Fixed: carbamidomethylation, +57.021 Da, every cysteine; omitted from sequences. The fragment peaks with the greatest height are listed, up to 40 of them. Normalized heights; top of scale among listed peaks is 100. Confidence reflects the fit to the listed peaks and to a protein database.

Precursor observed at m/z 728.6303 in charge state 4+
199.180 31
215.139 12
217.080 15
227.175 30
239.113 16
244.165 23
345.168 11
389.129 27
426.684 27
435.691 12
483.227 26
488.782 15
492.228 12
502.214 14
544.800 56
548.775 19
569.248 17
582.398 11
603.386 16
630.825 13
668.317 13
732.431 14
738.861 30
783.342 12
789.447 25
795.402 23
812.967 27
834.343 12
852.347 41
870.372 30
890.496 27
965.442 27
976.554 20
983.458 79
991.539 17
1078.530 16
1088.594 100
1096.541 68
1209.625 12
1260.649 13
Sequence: HPQEGSFSLLILLTDGDPTTGETNLKK
Match probability: 0.99
Other contenders: none close
Calculated mass: 2910.4975 Da; Mass error: -1.8 ppm; Matched intensity: 78%; Backbone bonds with an ion: 14 of 26; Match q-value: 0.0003; Protein's organism: Salmo salar; Stretches of unproven order: H1-F7, T14-D15, G16-D17, T23-K27
Matched peaks: 199.18 (int LL-CO), 215.14 (int LT), 217.08 (int TD), 227.18 (int LL), 345.17 (b(3)-H2O), 389.13 (int TDGD), 426.68 (b(8)-H2O 2+), 435.69 (b(8) 2+), 483.23 (b(9)-H2O 2+), 544.80 (y(10) 2+), 548.78 (b(10) 2+), 603.39 (y(5)), 630.83 (y(12) 2+), 732.43 (y(6)), 738.86 (y(14) 2+), 783.34 (b(7)), 789.45 (y(7)), 795.40 (y(15) 2+), 870.37 (b(8)), 890.50 (y(8)), 965.44 (b(9)-H2O), 983.46 (b(9)), 991.54 (y(9)), 1078.53 (b(10)-H2O), 1088.59 (y(10)), 1096.54 (b(10)), 1209.63 (b(11)), 1260.65 (y(12))

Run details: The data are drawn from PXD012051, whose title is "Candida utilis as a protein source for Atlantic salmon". The material is from Salmo salar. Experimental condition: material: blood plasma. Digest: trypsin. Recorded on Q Exactive.